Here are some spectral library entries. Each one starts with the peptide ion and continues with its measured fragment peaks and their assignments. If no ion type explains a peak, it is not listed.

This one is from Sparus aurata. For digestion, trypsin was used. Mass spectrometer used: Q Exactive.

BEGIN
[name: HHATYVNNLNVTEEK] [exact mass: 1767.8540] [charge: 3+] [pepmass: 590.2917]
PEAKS
129.102 ... 24 (y1-H2O); 130.086 ... 16 (y1-NH3); 136.076 ... 46 (Y immonium)
147.112 ... 26 (y1); 186.124 ... 11 (int. VN-CO); 203.102 ... 12 (y3++)
209.103 ... 11 (int. HA); 214.118 ... 18 (int. VN); 228.134 ... 14 (int. NL)
229.093 ... 11 (int. NN); 231.098 ... 11 (int. TE); 247.130 ... 9 (a2)
258.144 ... 32 (y2-H2O); 275.125 ... 60 (b2); 276.155 ... 26 (y2)
296.635 ... 7 (b5-H2O++); 328.150 ... 21 (b3-H2O); 346.161 ... 11 (b3)
360.138 ... 10 (int. TEE); 387.187 ... 21 (y3-H2O); 405.198 ... 12 (y3)
412.194 ... 9 (b7++); 429.199 ... 22 (b4-H2O); 444.207 ... 11 (int. NVTE)
447.209 ... 21 (b4); 469.217 ... 14 (b8++); 473.215 ... 7 (int. HATY)
506.246 ... 59 (y4); 582.278 ... 15 (a5); 592.262 ... 36 (b5-H2O)
605.314 ... 33 (y5); 610.272 ... 69 (b5); 681.344 ... 7 (a6)
691.332 ... 11 (b6-H2O); 702.325 ... 10 (y6-NH3); 709.341 ... 38 (b6)
719.355 ... 100 (y6); 823.383 ... 28 (b7); 832.436 ... 17 (y7)
920.399 ... 16 (b8-NH3); 929.456 ... 8 (y8-NH3); 937.428 ... 29 (b8)
946.483 ... 10 (y8); 1043.501 ... 12 (y9-NH3); 1060.525 ... 12 (y9)
END
Est. probability: 0.99

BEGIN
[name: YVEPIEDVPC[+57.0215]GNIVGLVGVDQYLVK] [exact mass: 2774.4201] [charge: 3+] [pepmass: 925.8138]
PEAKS
230.096 ... 8 (int. PC[+57.0215]-CO); 235.144 ... 33 (a2); 244.092 ... 18 (int. DQ)
246.181 ... 13 (y2); 258.091 ... 11 (int. PC[+57.0215]); 263.139 ... 30 (b2)
270.181 ... 11 (int. IVG); 277.154 ... 7 (int. YL); 315.113 ... 5 (int. PC[+57.0215]G)
332.101 ... 6 (int. C[+57.0215]GN); 340.188 ... 11 (int. EPI); 359.265 ... 10 (y3)
392.181 ... 18 (b3); 405.214 ... 8 (int. QYL); 407.155 ... 12 (int. DQY)
429.155 ... 48 (int. PC[+57.0215]GN); 455.214 ... 34 (int. PIED); 489.233 ... 8 (b4)
520.239 ... 6 (int. DQYL); 522.329 ... 14 (y4); 542.240 ... 29 (int. PC[+57.0215]GNI)
554.281 ... 20 (int. PIEDV); 602.318 ... 8 (b5); 633.360 ... 6 (y5-NH3)
641.306 ... 14 (int. PC[+57.0215]GNIV); 650.385 ... 21 (y5); 731.363 ... 6 (b6)
765.413 ... 21 (y6); 846.387 ... 22 (b7); 864.482 ... 16 (y7)
921.503 ... 100 (y8); 945.452 ... 46 (b8); 1020.572 ... 41 (y9)
1133.655 ... 9 (y10); 1190.679 ... 53 (y11); 1289.742 ... 20 (y12)
1373.606 ... 20 (b12)
END
Est. probability: 0.99